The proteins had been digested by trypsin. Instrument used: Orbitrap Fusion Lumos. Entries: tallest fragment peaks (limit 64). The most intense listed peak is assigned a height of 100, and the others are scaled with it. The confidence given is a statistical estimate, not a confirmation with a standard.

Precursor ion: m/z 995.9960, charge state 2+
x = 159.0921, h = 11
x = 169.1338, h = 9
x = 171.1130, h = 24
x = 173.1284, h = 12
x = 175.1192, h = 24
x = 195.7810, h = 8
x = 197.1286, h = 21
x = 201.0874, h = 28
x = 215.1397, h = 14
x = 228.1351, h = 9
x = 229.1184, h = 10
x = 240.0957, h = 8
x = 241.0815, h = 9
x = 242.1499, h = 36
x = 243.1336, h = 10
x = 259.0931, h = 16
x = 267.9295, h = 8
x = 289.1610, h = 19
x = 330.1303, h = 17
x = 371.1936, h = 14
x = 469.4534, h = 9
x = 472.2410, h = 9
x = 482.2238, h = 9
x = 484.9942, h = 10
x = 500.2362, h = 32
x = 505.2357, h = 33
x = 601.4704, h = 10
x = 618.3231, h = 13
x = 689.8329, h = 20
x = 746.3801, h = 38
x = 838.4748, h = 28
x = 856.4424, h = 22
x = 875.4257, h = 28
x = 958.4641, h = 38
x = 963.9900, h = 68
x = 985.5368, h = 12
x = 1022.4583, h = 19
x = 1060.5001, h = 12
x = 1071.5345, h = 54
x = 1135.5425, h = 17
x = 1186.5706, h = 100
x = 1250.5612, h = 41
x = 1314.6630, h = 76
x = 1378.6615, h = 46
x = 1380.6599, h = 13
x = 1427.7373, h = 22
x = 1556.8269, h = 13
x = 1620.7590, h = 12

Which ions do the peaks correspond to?
b2 171.1130
y1 175.1192
internal-AE 201.0874
internal-EI-28 215.1397
internal-DL 229.1184
internal-EE-18 241.0815
b3 242.1499
internal-EI 243.1336
internal-EE 259.0931
y3 289.1610
internal-AEE 330.1303
b4 371.1936
a5 472.2410
b5-18 482.2238
b5 500.2362
y5 505.2357
y6 618.3231
y12^2 689.8329
y7 746.3801
b8 856.4424
y8 875.4257
y9-64 958.4641
precursor-64^2 963.9900
y9 1022.4583
y10 1135.5425
y11-64 1186.5706
y11 1250.5612
y12-64 1314.6630
y12 1378.6615

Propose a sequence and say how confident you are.
GLAEEIKDLM(+15.99)EQISEGGR - 99%

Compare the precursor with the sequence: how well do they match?
+4.9 ppm, based on a calculated m/z of 995.9911.